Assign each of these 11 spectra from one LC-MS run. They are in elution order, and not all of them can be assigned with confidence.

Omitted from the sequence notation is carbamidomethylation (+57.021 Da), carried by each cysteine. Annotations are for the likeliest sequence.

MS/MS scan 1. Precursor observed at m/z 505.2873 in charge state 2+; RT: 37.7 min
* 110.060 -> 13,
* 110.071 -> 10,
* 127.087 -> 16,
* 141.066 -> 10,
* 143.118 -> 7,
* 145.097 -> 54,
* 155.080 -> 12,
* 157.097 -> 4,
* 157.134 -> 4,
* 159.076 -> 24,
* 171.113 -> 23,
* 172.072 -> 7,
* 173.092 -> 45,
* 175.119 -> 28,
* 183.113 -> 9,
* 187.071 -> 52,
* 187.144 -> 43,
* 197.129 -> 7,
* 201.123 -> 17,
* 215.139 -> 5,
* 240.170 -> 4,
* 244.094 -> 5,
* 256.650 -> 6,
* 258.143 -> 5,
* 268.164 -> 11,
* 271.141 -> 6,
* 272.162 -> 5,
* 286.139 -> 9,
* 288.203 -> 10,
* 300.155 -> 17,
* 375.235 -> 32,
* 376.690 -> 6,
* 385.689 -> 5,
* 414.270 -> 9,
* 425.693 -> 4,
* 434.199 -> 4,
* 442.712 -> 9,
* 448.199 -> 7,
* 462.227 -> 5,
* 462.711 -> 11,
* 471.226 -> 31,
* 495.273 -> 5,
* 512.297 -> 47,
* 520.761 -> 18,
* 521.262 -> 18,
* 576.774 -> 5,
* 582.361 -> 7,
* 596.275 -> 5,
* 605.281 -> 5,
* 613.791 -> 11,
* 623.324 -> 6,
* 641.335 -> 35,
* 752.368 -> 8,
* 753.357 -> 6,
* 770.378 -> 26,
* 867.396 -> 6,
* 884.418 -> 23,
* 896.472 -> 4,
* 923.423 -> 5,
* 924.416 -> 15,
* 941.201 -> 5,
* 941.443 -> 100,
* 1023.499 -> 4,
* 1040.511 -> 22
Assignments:
* 414.270 = y4
* 582.361 = y6
* 896.472 = y10
* 157.134 = a2
Assignment: IAGADPAPLGK
Certainty: uncertain, 40%
Likely interfering peptide: ATIGEVGNEEHSLR, charge 3, m/z 504.59; its peaks: b2 173.092, y1 175.119, y2 288.203, y3 375.235, y4 512.297, y5 641.335, y6 770.378, y7 884.418, y8 941.443, y9 1040.511

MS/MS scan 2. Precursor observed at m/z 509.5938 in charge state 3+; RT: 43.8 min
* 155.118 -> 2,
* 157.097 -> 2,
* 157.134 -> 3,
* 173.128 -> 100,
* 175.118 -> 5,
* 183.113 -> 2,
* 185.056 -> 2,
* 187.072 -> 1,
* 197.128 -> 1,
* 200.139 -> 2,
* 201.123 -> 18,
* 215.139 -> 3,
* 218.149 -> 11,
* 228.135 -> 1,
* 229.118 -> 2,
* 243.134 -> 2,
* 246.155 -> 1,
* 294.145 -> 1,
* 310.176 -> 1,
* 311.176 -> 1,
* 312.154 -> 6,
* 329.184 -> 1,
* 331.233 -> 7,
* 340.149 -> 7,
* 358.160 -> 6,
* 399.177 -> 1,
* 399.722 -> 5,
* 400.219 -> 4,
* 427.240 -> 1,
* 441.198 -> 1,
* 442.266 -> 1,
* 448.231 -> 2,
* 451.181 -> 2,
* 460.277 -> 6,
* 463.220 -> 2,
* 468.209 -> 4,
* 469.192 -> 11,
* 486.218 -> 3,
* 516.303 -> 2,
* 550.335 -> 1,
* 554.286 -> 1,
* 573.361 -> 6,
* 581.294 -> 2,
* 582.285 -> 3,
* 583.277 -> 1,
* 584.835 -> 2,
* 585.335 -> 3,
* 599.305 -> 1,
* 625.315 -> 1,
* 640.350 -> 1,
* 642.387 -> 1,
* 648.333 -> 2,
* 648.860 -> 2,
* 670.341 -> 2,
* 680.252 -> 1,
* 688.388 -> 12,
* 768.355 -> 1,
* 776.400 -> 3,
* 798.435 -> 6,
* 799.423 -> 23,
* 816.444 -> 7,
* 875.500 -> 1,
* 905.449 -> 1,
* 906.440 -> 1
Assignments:
* 175.118 = y1
* 550.335 = y4
* 875.500 = y7
* 516.303 = y8++
* 584.835 = y9++
* 648.860 = y10++
* 640.350 = y10-NH3++
* 585.335 = y9++ iso1
Assignment: DDQHRPVEYLVR
Certainty: favoured, 80%

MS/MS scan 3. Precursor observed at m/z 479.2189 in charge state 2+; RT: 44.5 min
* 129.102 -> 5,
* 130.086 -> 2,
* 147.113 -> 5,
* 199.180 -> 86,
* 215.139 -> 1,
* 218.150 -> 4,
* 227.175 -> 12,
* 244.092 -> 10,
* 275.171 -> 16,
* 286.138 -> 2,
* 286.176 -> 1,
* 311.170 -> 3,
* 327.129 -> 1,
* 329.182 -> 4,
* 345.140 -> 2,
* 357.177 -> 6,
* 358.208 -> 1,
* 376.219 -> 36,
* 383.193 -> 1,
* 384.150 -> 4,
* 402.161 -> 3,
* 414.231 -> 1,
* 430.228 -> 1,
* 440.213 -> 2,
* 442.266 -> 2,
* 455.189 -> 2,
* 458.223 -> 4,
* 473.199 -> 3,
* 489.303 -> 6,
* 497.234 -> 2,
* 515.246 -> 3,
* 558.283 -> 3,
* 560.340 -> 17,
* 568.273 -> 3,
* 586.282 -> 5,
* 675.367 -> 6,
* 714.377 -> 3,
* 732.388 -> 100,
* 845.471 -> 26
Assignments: nothing assigned
Assignment: EYEVFDR
Certainty: outside chance, 30%
Likely interfering peptide: IIGDAITGAK, charge 2, m/z 479.78; its peaks: y1 147.113, y2 218.150, b2 227.175, y3 275.171, y4 376.219, y5 489.303, y6 560.340, y7 675.367, y8 732.388, y9 845.471

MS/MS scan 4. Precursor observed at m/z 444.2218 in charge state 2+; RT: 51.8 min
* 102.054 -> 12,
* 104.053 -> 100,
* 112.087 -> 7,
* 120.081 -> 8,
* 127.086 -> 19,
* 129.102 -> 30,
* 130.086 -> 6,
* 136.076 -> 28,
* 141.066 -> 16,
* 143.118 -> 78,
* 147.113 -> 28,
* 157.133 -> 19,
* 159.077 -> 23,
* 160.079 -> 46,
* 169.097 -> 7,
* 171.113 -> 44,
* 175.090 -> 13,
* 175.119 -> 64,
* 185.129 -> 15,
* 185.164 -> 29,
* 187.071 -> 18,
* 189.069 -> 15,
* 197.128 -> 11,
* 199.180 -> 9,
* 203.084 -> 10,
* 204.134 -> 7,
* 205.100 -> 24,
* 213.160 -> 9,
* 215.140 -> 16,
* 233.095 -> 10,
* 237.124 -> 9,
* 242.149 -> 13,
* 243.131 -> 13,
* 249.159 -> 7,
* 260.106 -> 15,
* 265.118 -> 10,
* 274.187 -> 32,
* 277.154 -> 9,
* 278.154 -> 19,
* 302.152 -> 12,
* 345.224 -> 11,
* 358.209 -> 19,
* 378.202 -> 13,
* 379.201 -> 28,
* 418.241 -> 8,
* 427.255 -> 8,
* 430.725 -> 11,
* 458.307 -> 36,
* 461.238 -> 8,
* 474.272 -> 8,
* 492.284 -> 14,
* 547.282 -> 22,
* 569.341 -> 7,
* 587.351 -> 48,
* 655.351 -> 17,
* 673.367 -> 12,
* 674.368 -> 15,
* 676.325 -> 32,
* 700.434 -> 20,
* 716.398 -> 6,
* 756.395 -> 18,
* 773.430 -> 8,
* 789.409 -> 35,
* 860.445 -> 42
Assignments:
* 147.113 = y1
* 278.154 = y2
* 379.201 = y3
* 492.284 = y4
* 655.351 = y5
* 756.395 = y6
* 233.095 = b2
* 129.102 = y1-H2O
* 130.086 = y1-NH3
* 474.272 = y4-H2O
* 205.100 = a2
* 378.202 = int TYL
* 104.053 = imm(M)
* 136.076 = imm(Y)
Assignment: MTYLTMK
Certainty: probable, 95%
PTMs: none
Formula: C39H66N8O11S2
Backbone bonds with an ion: 6 of 6
Likely interfering peptide: VAMGLALEEKDR, charge 3, m/z 444.57; its peaks: b2 171.113, y1 175.119, b3 302.152, y3 418.241, y4 547.282, y5 676.325, y6 789.409, y7 860.445

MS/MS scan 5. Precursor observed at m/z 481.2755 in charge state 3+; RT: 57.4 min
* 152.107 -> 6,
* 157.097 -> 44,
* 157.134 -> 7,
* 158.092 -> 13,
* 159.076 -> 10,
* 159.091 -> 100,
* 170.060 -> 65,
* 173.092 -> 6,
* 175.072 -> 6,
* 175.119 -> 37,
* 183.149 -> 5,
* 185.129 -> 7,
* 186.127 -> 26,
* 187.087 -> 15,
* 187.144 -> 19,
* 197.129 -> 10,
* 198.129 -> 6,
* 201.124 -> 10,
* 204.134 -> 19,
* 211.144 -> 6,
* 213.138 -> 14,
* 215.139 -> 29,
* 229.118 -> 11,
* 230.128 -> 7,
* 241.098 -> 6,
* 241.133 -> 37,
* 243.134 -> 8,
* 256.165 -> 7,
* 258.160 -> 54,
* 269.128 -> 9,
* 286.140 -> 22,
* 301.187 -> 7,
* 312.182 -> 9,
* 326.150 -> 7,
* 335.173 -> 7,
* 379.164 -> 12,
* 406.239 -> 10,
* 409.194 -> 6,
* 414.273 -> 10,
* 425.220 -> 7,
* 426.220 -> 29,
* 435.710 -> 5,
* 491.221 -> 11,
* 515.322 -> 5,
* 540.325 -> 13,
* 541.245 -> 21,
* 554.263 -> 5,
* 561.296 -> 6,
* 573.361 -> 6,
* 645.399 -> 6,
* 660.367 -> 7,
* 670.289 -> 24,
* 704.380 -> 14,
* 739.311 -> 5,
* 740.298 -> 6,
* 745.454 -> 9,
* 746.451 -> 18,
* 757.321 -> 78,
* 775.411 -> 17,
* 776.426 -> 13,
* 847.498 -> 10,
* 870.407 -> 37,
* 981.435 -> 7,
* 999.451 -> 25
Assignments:
* 175.119 = y1
* 561.296 = y5
* 660.367 = y6
* 540.325 = b5
* 158.092 = y1-NH3
* 258.160 = y2-H2O
Assignment: RVVANIEVADVTR
Certainty: uncertain, 55%
Likely interfering peptide: WVGVELSEDNHR, charge 3, m/z 480.90; its peaks: y3 426.220, y4 541.245, y5 670.289, y6 757.321, y7 870.407, y8 999.451

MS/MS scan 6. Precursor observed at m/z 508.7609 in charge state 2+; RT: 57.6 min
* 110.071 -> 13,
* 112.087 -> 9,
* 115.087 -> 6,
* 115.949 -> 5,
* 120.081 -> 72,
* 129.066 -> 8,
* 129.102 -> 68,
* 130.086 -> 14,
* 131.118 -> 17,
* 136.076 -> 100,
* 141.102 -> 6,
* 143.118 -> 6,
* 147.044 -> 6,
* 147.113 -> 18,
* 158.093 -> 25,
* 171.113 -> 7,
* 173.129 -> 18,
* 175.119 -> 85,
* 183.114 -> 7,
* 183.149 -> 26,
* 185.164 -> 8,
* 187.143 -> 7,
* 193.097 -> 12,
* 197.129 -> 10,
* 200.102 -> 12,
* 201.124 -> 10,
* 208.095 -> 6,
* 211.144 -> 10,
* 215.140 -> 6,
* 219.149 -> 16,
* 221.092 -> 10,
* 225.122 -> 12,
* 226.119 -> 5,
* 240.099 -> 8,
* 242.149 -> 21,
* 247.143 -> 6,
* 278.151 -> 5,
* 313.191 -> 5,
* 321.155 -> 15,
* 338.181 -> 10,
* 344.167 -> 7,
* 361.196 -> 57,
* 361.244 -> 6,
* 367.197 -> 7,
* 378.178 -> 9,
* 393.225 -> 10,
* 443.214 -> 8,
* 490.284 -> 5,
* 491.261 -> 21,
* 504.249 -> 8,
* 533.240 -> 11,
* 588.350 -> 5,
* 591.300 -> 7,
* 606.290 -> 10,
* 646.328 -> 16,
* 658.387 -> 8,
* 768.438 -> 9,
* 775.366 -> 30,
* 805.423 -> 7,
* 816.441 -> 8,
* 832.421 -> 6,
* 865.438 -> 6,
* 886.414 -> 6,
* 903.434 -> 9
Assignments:
* 175.119 = y1
* 361.196 = y2
* 533.240 = y4
* 646.328 = y5
* 775.366 = y6
* 903.434 = y7
* 242.149 = b2
* 158.093 = y1-NH3
* 344.167 = y2-NH3
* 443.214 = y7-H2O++
* 225.122 = b2-NH3
* 112.087 = imm(R-NH3)
Assignment: IQELGDWR
Certainty: probable, 95%
PTMs: none
Formula: C45H69N13O14
Backbone bonds with an ion: 6 of 7

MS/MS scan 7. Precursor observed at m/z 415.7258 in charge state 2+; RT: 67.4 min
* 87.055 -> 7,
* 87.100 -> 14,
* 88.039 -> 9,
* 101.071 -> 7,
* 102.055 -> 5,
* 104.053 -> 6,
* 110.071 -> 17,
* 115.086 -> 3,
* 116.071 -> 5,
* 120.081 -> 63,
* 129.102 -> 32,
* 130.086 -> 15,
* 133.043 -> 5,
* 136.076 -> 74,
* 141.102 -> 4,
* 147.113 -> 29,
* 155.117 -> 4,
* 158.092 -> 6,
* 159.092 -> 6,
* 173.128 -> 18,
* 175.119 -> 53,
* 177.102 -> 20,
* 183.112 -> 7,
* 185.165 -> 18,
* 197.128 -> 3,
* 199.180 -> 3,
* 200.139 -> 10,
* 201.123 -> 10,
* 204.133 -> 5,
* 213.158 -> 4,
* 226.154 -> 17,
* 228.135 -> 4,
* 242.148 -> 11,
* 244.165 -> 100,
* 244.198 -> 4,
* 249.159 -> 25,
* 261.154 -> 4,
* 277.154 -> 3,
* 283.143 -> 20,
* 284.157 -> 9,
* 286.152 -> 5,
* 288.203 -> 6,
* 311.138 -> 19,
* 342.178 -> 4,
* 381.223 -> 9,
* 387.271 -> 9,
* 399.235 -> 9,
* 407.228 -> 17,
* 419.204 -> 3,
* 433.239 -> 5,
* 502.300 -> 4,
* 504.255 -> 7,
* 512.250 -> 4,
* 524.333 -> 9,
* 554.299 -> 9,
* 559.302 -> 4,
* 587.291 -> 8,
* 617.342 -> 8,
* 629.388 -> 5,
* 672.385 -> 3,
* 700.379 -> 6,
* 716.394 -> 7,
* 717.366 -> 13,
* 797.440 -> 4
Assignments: nothing assigned
Assignment: unknown

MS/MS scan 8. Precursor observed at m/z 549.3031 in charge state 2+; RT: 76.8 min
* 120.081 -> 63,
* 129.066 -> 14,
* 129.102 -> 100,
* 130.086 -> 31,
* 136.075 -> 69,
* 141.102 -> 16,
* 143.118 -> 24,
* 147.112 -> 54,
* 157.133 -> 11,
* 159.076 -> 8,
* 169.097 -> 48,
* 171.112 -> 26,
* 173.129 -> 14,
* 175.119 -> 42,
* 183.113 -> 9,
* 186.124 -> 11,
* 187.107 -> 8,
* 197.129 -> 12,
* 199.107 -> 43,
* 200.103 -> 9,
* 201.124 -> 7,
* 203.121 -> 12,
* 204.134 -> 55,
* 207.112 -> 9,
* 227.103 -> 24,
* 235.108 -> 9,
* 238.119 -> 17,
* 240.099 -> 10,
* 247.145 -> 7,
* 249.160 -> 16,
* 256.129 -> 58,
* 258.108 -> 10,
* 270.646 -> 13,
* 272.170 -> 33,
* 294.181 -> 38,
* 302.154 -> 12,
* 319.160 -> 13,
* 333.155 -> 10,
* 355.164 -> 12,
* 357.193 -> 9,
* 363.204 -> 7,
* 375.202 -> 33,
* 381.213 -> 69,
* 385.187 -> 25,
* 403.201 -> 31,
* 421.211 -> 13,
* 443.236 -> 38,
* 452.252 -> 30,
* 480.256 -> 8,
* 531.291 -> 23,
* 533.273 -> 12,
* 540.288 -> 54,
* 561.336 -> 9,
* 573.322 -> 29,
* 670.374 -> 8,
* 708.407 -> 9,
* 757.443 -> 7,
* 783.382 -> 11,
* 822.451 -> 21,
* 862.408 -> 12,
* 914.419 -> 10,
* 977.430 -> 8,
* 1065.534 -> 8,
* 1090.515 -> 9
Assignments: nothing assigned
Assignment: unknown

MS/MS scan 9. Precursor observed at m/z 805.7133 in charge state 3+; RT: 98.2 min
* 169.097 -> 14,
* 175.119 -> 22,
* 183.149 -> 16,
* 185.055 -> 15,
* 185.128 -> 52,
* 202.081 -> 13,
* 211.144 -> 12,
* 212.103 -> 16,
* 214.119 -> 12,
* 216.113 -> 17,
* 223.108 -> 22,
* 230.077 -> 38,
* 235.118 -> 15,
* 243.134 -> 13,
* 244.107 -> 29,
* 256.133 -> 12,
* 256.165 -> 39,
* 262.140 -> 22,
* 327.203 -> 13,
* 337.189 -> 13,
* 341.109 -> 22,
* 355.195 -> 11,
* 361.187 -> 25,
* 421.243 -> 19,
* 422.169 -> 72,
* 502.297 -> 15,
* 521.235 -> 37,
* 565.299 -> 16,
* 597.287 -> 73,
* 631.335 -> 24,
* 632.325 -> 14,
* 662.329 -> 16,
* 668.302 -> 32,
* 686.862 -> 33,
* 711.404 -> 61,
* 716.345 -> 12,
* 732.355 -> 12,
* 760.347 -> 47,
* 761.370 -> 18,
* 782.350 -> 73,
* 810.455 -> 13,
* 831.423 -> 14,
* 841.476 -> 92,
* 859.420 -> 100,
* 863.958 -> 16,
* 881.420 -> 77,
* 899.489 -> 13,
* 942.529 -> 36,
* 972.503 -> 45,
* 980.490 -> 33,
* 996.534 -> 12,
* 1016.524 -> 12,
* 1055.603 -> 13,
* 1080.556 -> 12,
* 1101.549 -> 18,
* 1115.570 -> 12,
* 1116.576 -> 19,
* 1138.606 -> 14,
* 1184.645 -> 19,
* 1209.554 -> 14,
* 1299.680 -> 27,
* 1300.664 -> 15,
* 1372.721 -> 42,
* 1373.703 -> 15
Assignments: nothing assigned
Assignment: unknown
Part of the spectrum fits: AIAAQQAGEFKDEITPIEVVER, charge 3, m/z 805.42; its peaks: y1 175.119, b2 185.128, b3 256.165, b4 327.203, y4 502.297, y7 841.476, y8 942.529, y9 1055.603, y10 1184.645, y11 1299.680

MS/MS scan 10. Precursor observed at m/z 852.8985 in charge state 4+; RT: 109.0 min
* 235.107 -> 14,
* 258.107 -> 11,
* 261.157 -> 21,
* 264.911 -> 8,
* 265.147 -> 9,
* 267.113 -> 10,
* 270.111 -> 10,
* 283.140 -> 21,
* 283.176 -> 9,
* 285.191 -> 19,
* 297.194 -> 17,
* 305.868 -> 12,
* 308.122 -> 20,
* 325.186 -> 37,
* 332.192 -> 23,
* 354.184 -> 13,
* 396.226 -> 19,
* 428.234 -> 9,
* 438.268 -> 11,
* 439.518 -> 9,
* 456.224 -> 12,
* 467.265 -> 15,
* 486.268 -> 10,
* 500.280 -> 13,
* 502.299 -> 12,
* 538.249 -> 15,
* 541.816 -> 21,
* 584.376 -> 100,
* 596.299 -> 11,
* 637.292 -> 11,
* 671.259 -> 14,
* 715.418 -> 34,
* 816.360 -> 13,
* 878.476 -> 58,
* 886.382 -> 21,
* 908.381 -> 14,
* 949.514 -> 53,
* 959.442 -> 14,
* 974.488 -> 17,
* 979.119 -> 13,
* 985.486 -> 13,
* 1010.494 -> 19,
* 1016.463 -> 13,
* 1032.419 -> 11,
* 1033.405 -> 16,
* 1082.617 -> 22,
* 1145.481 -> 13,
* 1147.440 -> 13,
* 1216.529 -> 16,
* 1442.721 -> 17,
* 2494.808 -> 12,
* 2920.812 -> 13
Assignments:
* 584.376 = y6
* 715.418 = y7
* 878.476 = y8
* 949.514 = y9
* 974.488 = y19++
* 308.122 = b3
* 325.186 = int PGAV
* 438.268 = int PGAVL
Assignment: SGYYDAGGNFVGSDASKPNDGSEAIAYMPGAVLK
Certainty: uncertain, 60%

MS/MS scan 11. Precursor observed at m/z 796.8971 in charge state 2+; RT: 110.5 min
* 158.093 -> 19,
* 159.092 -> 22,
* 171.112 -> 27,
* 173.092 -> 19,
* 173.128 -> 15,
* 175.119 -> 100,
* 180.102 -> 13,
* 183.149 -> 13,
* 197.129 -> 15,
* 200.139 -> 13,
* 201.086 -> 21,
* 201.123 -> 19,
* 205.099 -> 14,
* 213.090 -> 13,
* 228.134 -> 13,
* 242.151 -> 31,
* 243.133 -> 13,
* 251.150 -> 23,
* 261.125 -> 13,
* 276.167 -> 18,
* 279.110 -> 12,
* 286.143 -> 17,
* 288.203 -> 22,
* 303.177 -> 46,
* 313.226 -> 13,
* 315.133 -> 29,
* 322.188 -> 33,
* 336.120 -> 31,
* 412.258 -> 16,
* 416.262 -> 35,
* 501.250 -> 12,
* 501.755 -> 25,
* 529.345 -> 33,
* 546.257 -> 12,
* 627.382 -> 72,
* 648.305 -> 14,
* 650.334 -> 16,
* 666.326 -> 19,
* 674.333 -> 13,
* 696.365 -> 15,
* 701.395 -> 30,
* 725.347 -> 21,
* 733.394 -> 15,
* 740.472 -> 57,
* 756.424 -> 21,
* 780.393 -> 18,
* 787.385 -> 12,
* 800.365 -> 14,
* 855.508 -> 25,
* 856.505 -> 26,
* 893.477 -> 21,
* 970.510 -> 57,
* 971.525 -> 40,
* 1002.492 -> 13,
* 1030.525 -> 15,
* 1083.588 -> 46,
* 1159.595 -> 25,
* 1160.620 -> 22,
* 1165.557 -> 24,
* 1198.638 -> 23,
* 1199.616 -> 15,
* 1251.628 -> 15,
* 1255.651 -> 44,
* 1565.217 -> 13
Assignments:
* 175.119 = y1
* 288.203 = y2
* 627.382 = y5
* 740.472 = y6
* 855.508 = y7
* 970.510 = y8
* 1083.588 = y9
* 1198.638 = y10
* 1255.651 = y11
* 158.093 = y1-NH3
* 336.120 = int YGD
* 856.505 = y7 iso1
Assignment: SSYGDIDDLPLELR
Certainty: secure, 99%
PTMs: none
Formula: C69H109N17O26
Backbone bonds with an ion: 9 of 13

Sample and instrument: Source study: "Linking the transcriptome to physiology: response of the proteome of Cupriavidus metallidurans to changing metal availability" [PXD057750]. Species of origin: Cupriavidus metallidurans CH34. Experimental condition: medium: Tris-buffered mineral salt medium with sodium gluconate. The peptides come from proteins digested with trypsin. Acquisition details: instrument Orbitrap Exploris 480, fragmentation HCD.